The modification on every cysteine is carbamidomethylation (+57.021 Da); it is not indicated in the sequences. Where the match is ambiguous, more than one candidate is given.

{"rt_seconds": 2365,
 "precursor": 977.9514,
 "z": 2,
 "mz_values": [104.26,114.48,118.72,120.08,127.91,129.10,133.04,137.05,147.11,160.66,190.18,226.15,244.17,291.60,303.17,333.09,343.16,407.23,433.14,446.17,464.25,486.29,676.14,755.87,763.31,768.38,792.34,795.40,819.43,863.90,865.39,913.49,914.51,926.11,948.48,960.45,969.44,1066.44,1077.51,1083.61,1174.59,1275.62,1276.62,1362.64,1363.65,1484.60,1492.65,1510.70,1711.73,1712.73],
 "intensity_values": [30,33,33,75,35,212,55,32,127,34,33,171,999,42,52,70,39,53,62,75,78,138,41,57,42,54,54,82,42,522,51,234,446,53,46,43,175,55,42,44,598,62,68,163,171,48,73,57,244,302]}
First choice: LDGCFSTPEERAQGYPK (secure)
Elemental formula: C84H127N23O29S
Calculated monoisotopic mass: 1953.8891 Da
Error: -0.4 ppm
Protein's organism: Homo sapiens
Neutral mass: 1953.888 Da
Residues whose order the peaks leave open: L1-D2, G3-C4, R11-Q13
Assignments: 120.08 is imm F; 129.10 is y1-H2O; 133.04 is imm C(cam); 147.11 is y1; 226.15 is y2-H2O; 244.17 is y2; 333.09 is int. DGC; 407.23 is y3; 446.17 is b4; 464.25 is y4; 763.31 is b7-H2O; 819.43 is y7; 863.90 is y15²⁺; 948.48 is y8; 969.44 is p-NH3²⁺; 1077.51 is y9; 1174.59 is y10; 1275.62 is y11; 1276.62 is y11 iso1; 1362.64 is y12; 1363.65 is y12 iso1; 1711.73 is b15; 1712.73 is b15 iso1

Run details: Species sampled: Homo sapiens. Recorded for this sample: method: Q Exactive, LC-MS/MS. Digestion protease: trypsin. The technique used to fragment the peptides was HCD.